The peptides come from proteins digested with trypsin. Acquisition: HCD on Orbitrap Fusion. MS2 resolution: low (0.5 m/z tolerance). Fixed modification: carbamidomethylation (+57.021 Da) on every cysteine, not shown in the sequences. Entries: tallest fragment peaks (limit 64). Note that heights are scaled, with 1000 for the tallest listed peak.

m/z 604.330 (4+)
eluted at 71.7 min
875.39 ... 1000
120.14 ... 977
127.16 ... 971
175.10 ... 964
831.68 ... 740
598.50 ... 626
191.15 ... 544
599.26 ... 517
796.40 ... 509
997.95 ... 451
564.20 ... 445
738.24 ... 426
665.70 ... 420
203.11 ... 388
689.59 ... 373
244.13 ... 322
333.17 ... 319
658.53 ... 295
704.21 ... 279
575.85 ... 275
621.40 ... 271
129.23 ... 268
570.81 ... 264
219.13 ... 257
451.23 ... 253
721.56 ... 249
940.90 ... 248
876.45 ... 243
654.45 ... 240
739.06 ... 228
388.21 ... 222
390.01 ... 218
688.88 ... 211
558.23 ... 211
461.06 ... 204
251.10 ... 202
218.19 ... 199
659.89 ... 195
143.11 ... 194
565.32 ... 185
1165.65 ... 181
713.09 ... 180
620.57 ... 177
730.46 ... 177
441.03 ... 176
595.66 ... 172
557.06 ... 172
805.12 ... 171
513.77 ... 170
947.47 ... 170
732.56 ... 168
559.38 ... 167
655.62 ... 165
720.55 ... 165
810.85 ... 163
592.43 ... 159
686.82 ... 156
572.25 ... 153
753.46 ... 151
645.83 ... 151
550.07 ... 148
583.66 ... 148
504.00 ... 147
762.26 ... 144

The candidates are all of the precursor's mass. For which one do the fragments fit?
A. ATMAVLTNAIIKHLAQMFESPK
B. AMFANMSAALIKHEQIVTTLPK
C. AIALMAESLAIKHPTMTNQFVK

AMFANMSAALIKHEQIVTTLPK, listed as B. The counts of b and y ions that match are 7 for A, 17 for B and 4 for C.

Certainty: 99%
Peak identities: {"y16++": 875.39, "imm. F": 120.14, "a2+": 175.10, "y15++": 831.68, "y14++": 796.40, "y18++": 997.95, "y20+++": 738.24, "y18+++": 665.70, "b2+": 203.11, "y2+": 244.13, "y6+": 658.53, "y12++": 704.21, "y17++": 940.90, "y10+": 1165.65, "b19+++": 686.82, "b7+ or y7-H2O+": 753.46}